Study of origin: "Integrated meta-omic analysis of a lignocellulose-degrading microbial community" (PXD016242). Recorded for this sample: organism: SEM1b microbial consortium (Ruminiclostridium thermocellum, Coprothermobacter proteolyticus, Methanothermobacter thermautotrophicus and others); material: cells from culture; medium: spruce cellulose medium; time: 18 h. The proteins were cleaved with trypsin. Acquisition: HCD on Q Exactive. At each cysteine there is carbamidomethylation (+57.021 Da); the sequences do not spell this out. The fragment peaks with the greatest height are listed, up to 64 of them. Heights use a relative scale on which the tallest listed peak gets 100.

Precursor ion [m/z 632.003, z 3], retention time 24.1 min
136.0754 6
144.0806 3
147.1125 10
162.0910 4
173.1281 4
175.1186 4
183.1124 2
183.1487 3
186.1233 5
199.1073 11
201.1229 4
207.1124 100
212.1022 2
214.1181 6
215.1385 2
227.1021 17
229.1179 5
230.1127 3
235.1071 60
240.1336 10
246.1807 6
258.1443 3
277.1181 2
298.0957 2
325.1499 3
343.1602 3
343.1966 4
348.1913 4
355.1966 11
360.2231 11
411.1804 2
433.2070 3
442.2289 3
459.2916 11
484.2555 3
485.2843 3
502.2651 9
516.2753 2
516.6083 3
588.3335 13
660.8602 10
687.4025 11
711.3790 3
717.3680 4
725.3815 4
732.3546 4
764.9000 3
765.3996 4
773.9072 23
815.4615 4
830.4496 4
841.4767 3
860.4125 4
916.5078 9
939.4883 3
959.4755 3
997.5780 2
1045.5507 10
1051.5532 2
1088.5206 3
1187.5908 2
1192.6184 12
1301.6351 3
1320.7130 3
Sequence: SFIPEKFETQVEVNVK 99%
Formula: C87H136N20O27; Calculated monoisotopic mass: 1892.9884 Da; Matched intensity: 85%; Protein match: Beta sliding clamp (dnaN, L7VNB5); Organism: Thermoclostridium stercorarium; Neutral mass: 1892.987 Da; Order taken from the database: S1-F2
Explained peaks:
207.1124 → a2
235.1071 → b2
773.9072 → y13++
227.1021 → int. PE
588.3335 → y5
1192.6184 → y10
199.1073 → int. PE-CO
355.1966 → int. PEK
360.2231 → y3
459.2916 → y4
687.4025 → y6
660.8602 → y11++
147.1125 → y1
240.1336 → int. EK-H2O
1045.5507 → y9
916.5078 → y8
502.2651 → int. PEKF
246.1807 → y2
214.1181 → int. VN
229.1179 → int. VE
186.1233 → int. VN-CO
343.1966 → y3-NH3
348.1913 → b3
765.3996 → y13-NH3++
732.3546 → int. PEKFET
201.1229 → int. VE-CO
815.4615 → y7
725.3815 → y12++
830.4496 → y14++
1320.7130 → y11
516.6083 → y13+++ isotope
343.1602 → int. EVN
258.1443 → int. EK
442.2289 → int. VEVN
764.9000 → y13-H2O++
230.1127 → int. TQ
325.1499 → int. EVN-H2O
277.1181 → int. FE
516.2753 → y13+++
212.1022 → int. TQ-H2O